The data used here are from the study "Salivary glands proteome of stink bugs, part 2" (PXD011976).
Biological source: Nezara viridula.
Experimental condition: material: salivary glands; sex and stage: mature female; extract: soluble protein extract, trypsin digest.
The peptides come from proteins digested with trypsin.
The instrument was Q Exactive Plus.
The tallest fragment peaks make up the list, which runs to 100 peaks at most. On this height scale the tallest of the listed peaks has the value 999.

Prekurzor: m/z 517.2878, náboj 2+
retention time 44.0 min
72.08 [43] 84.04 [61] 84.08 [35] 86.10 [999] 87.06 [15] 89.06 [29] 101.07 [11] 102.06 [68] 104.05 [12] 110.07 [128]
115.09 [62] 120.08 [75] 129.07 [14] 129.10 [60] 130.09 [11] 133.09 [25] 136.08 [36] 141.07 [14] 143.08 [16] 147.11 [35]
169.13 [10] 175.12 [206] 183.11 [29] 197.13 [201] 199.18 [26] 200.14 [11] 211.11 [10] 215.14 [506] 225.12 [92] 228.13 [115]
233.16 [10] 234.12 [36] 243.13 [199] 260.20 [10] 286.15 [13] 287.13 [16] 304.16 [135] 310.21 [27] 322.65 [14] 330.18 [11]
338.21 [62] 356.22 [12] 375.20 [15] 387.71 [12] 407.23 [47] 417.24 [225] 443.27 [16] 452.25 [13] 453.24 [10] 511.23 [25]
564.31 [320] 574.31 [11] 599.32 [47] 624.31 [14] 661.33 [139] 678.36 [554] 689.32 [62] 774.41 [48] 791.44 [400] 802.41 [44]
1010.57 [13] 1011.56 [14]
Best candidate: ELLNFLER [99%]
Modified residues: none
Elemental formula: C47H76N12O14
Monoisotopic mass: 1032.5604 Da
Bond coverage: 6 of 7
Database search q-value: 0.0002
Protein match: GAE domain-containing protein (NEZAVI_LOCUS12051, A0A9P0HK01)
Residues: 364-371
Taxon: Nezara viridula
Neutral mass: 1032.561 Da
Residues the ladder does not order: E1-L2
Assigned peaks: immonium E-H2O at 84.04, immonium L/I at 86.10, immonium N at 87.06, a(1) at 102.06, immonium F at 120.08, y(1) at 175.12, LN-CO internal at 200.14, a(2) at 215.14, b(2)-H2O at 225.12, LN internal at 228.13, b(2) at 243.13, y(2)-H2O at 286.15, y(2)-NH3 at 287.13, y(2) at 304.16, b(3)-H2O at 338.21, b(3) at 356.22, LNF internal at 375.20, y(6)-NH3²⁺ at 387.71, y(3) at 417.24, b(4)-H2O at 452.25, y(4) at 564.31, b(5)-H2O at 599.32, y(5)-NH3 at 661.33, y(5) at 678.36, y(6)-NH3 at 774.41, y(6) at 791.44